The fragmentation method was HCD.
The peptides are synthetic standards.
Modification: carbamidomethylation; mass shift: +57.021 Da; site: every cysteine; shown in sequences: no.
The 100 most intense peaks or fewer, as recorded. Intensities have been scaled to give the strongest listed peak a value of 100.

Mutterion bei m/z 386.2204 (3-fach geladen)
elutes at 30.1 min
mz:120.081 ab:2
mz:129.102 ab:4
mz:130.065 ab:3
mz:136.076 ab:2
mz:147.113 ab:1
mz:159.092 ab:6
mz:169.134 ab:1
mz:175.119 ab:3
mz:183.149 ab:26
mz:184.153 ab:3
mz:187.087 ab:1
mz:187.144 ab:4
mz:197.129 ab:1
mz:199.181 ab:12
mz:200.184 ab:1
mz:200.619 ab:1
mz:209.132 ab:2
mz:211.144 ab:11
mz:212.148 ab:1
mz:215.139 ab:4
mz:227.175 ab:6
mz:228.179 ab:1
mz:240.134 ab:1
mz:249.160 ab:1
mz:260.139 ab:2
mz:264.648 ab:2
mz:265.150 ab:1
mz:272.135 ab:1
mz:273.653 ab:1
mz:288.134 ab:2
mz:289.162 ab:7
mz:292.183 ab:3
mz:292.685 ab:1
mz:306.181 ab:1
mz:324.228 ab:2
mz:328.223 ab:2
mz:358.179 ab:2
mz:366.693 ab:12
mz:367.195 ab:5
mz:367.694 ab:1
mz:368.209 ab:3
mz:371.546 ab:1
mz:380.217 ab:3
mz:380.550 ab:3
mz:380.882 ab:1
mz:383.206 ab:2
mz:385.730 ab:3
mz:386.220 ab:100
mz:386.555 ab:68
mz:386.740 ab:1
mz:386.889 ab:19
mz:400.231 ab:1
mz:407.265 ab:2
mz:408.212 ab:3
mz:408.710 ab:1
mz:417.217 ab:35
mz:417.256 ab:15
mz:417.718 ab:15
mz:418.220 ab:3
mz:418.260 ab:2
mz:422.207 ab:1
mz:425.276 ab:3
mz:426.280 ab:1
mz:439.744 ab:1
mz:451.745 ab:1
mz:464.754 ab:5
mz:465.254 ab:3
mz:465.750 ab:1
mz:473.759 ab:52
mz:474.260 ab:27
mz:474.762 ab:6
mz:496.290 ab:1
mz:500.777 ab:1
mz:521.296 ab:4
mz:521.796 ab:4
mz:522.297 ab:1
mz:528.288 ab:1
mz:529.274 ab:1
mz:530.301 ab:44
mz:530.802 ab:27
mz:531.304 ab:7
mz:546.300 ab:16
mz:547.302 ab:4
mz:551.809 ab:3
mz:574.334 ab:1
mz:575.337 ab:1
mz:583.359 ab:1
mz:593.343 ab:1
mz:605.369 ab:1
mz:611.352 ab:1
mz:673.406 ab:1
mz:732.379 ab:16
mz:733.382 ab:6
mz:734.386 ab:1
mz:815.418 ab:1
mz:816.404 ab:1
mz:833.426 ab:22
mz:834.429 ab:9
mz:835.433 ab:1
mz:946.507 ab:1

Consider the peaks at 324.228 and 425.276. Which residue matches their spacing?
The peaks are 101.048 apart, matching threonine (T) with residue mass 101.048.

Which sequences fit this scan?
PLITWEKNR
Confidence: 0.99

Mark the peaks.
p(3+) = 386.22, p(3+) 13C = 386.56, y_7(2+) = 473.76, y_8(2+) = 530.30, y_6(2+) = 417.22, y_7(2+) 13C = 474.26, y_8(2+) 13C = 530.80, a_2 = 183.15, y_6 = 833.43, p(3+) 13C2 = 386.89, y_4 = 546.30, y_5 = 732.38, y_6(2+) 13C = 417.72, y_3 = 417.26, int(LI-CO) = 199.18, y_5(2+) = 366.69, b_2 = 211.14, y_6 13C = 834.43, y_8(2+) 13C2 = 531.30, y_2 = 289.16, y_7(2+) 13C2 = 474.76, y_5 13C = 733.38, imm. W = 159.09, int(LI) = 227.18, y_5(2+) 13C = 367.20, y_7-H2O(2+) = 464.75, y_8-H2O(2+) = 521.30, int(IT) = 215.14, int(IT-CO) = 187.14, y_8-H2O(2+) 13C = 521.80, y_4 13C = 547.30, p-H2O(3+) = 380.22, y_7-H2O(2+) 13C = 465.25, y_6-H2O(2+) = 408.21, y_6(2+) 13C2 = 418.22, b_4 = 425.28, y_1 = 175.12, a_2 13C = 184.15, p-H2O(3+) 13C = 380.55, y_4-H2O(2+) = 264.65, y_3 13C = 418.26, b_3 = 324.23, y_3(2+) = 209.13, int(TW) = 288.13, int(LIT) = 328.22, b_4-H2O = 407.27, int(TW-CO) = 260.14, y_5-NH3(2+) = 358.18, y_6-H2O(2+) 13C = 408.71, y_4-H2O = 528.29, int(LI-CO) 13C = 200.18, y_6 13C2 = 835.43, b_2 13C = 212.15, p-H2O(3+) 13C2 = 380.88, y_3-NH3(2+) = 200.62, b_5 = 611.35, y_6-H2O = 815.42, y_8-H2O(2+) 13C2 = 522.30, y_2-NH3 = 272.14, y_3-NH3 = 400.23, b_5-H2O = 593.34, y_6-NH3 = 816.40, y_5(2+) 13C2 = 367.69, a_5 = 583.36, y_4(2+) = 273.65, int(IT-H2O) = 197.13, y_5 13C2 = 734.39, y_7 = 946.51, b_4 13C = 426.28, y_4-NH3 = 529.27, int(LI) 13C = 228.18, y_4-H2O(2+) 13C = 265.15